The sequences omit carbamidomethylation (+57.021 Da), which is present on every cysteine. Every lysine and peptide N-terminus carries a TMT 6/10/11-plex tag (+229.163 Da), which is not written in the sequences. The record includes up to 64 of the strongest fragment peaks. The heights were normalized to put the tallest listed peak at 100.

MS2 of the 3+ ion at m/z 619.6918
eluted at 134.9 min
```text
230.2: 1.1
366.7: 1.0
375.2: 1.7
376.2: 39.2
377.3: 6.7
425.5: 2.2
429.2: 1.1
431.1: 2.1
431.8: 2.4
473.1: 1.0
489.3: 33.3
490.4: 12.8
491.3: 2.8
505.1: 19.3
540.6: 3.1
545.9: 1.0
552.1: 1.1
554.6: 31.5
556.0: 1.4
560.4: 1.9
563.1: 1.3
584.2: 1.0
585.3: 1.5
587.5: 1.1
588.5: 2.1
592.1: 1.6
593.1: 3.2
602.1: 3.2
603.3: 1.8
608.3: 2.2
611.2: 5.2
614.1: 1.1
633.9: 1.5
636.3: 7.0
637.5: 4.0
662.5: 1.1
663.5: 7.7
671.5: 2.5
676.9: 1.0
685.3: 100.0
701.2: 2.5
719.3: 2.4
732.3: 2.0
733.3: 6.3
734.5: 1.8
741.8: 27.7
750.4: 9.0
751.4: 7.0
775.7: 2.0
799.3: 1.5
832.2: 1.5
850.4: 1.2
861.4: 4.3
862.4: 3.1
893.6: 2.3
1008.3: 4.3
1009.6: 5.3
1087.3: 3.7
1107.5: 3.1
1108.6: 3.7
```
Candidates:
  LEIM(ox)EFVNFLK (confident)
Modified residues: oxidation on M4 | Formula: C82[13C]8H143N15[15N]2O22S | Theoretical neutral mass: 1856.0523 Da | Precursor error: +0.7 ppm | Matched intensity: 75% | Cleavages seen: 6 of 10 | Measured neutral mass: 1856.054 Da
Interpreted peaks: [(685.3, "b9²⁺"), (376.2, "y1"), (489.3, "y2"), (554.6, "b7²⁺"), (741.8, "b10²⁺"), (505.1, "b6²⁺"), (490.4, "y2 13C"), (750.4, "y4"), (636.3, "y3"), (377.3, "y1 13C"), (611.2, "b8²⁺"), (861.4, "b5"), (1008.3, "b6"), (1108.6, "y7-NH3"), (1107.5, "b7"), (431.1, "b5²⁺")]

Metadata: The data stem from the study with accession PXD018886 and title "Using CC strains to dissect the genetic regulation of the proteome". The sample was sourced from Mus musculus. Liver proteomes from male and female mice of 58 Collaborative Cross inbred strains were profiled to study genetic and sex regulation of protein abundance and map protein QTLs. Samples were multiplexed in twelve TMT11plex sets with a pooled reference channel, each fractionated before LC-MS/MS. The sample was digested using trypsin. Fragmentation was carried out by CID, with Orbitrap Fusion Lumos as the instrument. Fragments were measured at unit resolution, so match them within 0.5 m/z.